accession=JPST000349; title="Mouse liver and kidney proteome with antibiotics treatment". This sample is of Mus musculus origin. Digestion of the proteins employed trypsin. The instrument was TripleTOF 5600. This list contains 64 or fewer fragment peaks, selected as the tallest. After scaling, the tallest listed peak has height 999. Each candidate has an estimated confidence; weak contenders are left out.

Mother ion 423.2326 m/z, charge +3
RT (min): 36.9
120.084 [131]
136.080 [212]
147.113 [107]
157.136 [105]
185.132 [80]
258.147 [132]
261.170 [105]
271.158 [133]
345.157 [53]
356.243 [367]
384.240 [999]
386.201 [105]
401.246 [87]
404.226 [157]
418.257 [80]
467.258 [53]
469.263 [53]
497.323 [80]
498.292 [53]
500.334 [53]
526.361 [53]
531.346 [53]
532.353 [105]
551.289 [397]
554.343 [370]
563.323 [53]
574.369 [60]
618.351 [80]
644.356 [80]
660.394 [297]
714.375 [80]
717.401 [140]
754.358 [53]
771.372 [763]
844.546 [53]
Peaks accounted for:
147.11: y1 +K
551.29: y4 +FEQ
771.37: y6 +GY
136.08: b2²⁺ +RN
384.24: b3 +I
497.32: b4 +I
554.34: b5 +G
717.40: b6 +Y
258.15: y2-NH3
386.20: y3-H2O
356.24: a3
120.08: imm F
Proposed sequence: RNIIGYFEQK
Est. probability: 0.99
Elemental formula: C58H90N16O16
Mass error: +3.1 ppm
Cleavages seen: 6 of 9
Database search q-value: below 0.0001
Order taken from the database: R1-N2, F7-Q9